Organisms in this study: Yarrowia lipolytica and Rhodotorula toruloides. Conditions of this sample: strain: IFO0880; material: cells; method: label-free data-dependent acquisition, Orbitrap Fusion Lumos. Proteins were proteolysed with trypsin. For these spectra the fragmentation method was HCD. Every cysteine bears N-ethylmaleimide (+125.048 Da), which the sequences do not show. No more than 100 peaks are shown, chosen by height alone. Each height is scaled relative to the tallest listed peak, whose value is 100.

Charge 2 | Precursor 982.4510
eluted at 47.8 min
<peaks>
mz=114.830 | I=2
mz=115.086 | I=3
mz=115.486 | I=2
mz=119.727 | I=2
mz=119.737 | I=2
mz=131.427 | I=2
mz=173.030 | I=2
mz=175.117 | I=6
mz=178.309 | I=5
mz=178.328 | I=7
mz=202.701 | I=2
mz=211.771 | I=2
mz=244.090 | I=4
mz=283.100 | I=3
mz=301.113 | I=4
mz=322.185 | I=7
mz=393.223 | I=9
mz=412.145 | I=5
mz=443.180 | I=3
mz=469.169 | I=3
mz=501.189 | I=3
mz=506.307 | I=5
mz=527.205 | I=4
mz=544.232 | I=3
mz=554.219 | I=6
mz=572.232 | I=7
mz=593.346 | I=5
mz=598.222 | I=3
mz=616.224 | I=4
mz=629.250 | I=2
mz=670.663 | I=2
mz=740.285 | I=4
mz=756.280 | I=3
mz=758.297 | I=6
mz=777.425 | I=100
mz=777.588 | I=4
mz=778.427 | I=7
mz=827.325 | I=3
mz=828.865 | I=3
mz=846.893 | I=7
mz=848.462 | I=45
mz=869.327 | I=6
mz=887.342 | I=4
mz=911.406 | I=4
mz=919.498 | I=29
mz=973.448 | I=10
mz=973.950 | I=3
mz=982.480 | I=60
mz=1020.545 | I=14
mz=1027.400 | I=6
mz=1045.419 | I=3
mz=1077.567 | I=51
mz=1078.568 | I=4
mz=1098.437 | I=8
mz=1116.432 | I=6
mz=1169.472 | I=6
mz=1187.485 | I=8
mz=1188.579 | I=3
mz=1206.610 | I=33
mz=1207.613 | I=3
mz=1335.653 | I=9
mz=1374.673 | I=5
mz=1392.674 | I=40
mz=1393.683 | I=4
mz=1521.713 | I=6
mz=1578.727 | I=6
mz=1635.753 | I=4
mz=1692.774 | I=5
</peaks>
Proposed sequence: AAEGGGEGEEGTAAPSSLAFR
Conf.: secure
PTMs: none
Precursor error: -2.3 ppm
Explained intensity: 80%
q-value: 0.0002
Measured neutral mass: 1962.887 Da
Residues the ladder does not order: P15-S16
Fragment ions:
* 175.117 = y1 +R
* 322.185 = y2 +F
* 393.223 = y3 +A
* 506.307 = y4 +L
* 593.346 = y5 +S
* 777.425 = y7 +PS
* 848.462 = y8 +A
* 919.498 = y9 +A
* 1020.545 = y10 +T
* 1077.567 = y11 +G
* 1206.610 = y12 +E
* 1335.653 = y13 +E
* 1392.674 = y14 +G
* 1521.713 = y15 +E
* 1578.727 = y16 +G
* 1635.753 = y17 +G
* 1692.774 = y18 +G
* 846.893 = y18^2
* 911.406 = y19^2 +E
* 443.180 = b6
* 572.232 = b7 +E
* 629.250 = b8 +G
* 758.297 = b9 +E
* 887.342 = b10 +E
* 1045.419 = b12 +GT
* 1116.432 = b13 +A
* 1187.485 = b14 +A
* 1188.579 = y12-18
* 1374.673 = y14-18
* 554.219 = b7-18
* 740.285 = b9-18
* 869.327 = b10-18
* 1027.400 = b12-18
* 1098.437 = b13-18
* 1169.472 = b14-18
* 115.086 = a2
* 544.232 = a7
* 973.448 = p-18^2
* 244.090 = int EGG
* 301.113 = int EGGG
* 778.427 = y7 M+1
* 973.950 = p-18^2 M+1
* 1078.568 = y11 M+1
* 1207.613 = y12 M+1
* 1393.683 = y14 M+1